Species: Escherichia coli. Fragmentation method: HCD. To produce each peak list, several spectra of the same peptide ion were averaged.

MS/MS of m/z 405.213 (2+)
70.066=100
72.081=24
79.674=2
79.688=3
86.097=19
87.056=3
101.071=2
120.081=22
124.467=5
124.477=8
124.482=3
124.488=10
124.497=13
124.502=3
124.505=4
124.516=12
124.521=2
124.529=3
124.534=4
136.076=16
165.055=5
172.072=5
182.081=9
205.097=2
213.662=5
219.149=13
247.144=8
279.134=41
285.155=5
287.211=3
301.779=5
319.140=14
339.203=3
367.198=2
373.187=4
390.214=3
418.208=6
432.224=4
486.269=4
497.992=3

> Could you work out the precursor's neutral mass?
808.411 Da, found by subtracting 1.00728 from the m/z and multiplying the difference by 2.

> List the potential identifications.
VFGNLPY
ID confidence: almost certain
Other possibilities: n/a

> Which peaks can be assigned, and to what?
y1 at 182.081, y2 at 279.134, b2 at 247.144, b4 at 418.208, a2 at 219.149, a4 at 390.214, internal GN at 172.072, internal FG at 205.097, internal GNL at 285.155, internal FGN at 319.140, internal FGNL at 432.224, P immonium at 70.066, V immonium at 72.081, L/I immonium at 86.097, N immonium at 87.056, F immonium at 120.081, Y immonium at 136.076

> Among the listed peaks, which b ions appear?
b2 and b4.